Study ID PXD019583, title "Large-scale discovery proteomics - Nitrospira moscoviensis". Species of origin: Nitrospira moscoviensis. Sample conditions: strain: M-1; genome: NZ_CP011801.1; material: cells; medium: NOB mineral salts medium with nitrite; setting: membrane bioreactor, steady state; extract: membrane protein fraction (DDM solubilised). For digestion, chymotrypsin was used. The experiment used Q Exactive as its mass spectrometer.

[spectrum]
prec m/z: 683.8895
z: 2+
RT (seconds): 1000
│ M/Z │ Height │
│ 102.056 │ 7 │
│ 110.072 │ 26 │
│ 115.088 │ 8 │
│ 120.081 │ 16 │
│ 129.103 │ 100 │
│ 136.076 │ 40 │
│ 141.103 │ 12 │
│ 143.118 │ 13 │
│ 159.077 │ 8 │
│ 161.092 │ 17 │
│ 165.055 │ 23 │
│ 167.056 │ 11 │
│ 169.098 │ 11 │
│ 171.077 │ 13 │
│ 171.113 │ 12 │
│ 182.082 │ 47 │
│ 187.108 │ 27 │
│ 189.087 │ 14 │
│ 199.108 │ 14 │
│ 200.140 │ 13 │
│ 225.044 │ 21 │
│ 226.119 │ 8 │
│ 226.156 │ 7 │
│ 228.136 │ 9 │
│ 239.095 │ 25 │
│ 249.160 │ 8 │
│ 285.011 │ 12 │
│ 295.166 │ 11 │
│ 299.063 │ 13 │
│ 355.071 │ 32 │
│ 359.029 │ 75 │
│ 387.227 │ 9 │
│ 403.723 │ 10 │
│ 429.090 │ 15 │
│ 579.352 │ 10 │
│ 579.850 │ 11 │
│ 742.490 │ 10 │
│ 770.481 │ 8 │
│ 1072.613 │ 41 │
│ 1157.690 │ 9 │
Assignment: TSAKRIITSGGLY, probability 90%
PTMs: none
Chemical formula: C60H103N17O19
Precursor error: +2.1 ppm
Bonds covered: 3 of 12
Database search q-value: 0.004
Peptide ends: one end was not made by the enzyme
Matched peaks: 136.076 = immonium Y; 161.092 = a2; 171.077 = b2-H2O; 182.082 = y1; 189.087 = b2; 228.136 = int GGL; 295.166 = y2; 1072.613 = b11